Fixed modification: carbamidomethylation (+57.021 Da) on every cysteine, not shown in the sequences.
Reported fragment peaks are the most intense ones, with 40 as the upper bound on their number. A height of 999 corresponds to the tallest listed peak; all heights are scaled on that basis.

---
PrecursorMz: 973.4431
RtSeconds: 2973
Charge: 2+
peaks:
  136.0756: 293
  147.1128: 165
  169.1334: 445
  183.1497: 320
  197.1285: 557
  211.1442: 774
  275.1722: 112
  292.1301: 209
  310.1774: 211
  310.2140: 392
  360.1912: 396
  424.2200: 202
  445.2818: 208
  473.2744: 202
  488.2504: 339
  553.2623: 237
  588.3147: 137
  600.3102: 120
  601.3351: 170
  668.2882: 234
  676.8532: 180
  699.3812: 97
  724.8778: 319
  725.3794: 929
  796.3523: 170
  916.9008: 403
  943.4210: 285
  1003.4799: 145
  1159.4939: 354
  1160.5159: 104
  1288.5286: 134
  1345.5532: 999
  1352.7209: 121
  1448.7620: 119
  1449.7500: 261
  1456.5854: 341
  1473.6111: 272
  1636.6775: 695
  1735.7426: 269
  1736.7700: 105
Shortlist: {"IPVYQGESEFQDENYK": 0.99}
Mods: none; Intensity explained: 78%; Bond coverage: 14 of 15; Species: Myxococcus xanthus; Residues the ladder does not order: S8-E9
Fragment ions: y1+ = 147.1128; y2+ = 310.1774; y3+ = 424.2200; y4+ = 553.2623; y5+ = 668.2882; y6+ = 796.3523; y7+ = 943.4210; y9+ = 1159.4939; y10+ = 1288.5286; y11+ = 1345.5532; y12+ = 1473.6111; y13+ = 1636.6775; y14+ = 1735.7426; y15++ = 916.9008; b2+ = 211.1442; b3+ = 310.2140; b4+ = 473.2744; b5+ = 601.3351; b9+ = 1003.4799; y12-NH3+ = 1456.5854; a2+ = 183.1497; a4+ = 445.2818; internal-PV-CO = 169.1334; internal-PV = 197.1285; internal-YQ = 292.1301; internal-PVY = 360.1912; internal-PVYQ = 488.2504; Imm-Y = 136.0756

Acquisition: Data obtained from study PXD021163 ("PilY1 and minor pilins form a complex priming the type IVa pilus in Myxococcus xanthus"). The sample was obtained from Myxococcus xanthus DK 1622. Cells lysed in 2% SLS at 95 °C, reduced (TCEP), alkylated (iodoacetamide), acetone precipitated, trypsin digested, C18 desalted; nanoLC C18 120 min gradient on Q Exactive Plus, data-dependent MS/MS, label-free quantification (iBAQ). Experimental condition: strain: DK1622 derivative. The peptides result from digestion with trypsin.